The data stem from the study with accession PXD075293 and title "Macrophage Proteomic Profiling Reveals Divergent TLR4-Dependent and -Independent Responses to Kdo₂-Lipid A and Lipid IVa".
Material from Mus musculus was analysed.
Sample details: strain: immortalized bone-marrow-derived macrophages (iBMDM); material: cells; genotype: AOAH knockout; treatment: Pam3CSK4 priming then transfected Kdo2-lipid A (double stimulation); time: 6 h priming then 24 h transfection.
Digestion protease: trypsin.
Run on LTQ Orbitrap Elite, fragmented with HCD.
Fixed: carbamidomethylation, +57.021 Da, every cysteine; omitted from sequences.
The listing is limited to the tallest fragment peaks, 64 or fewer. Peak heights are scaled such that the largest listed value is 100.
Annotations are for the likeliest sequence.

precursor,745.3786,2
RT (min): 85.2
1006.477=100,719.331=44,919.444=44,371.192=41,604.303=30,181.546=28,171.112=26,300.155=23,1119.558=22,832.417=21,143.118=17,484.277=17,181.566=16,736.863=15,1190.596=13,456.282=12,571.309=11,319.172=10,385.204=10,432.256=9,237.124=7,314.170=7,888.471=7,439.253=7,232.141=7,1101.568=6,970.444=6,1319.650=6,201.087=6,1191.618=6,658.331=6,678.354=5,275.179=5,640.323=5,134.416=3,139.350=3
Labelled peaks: 232.141: y2 | 319.172: y3 | 432.256: y4 | 604.303: y6 | 719.331: y7 | 832.417: y8 | 919.444: y9 | 1006.477: y10 | 1119.558: y11 | 1190.596: y12 | 1319.650: y13 | 171.112: b2 | 300.155: b3 | 371.192: b4 | 484.277: b5 | 571.309: b6 | 658.331: b7 | 1101.568: y11-H2O | 640.323: b7-H2O | 143.118: a2 | 456.282: a5 | 736.863: precursor-NH3^2 | 201.087: EA internal | 314.170: EAL internal
Best candidate: AVEALSSLDGDLSGR (0.99)
Chemical formula: C61H104N18O25
Precursor mass error: +0.4 ppm
Intensity explained: 83%
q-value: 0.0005
Protein: Creatine kinase B-type (Ckb, Q04447)
Protein's organism: Mus musculus
Measured neutral mass: 1488.743 Da
Order taken from the database: A1-V2, G10-D11, G14-R15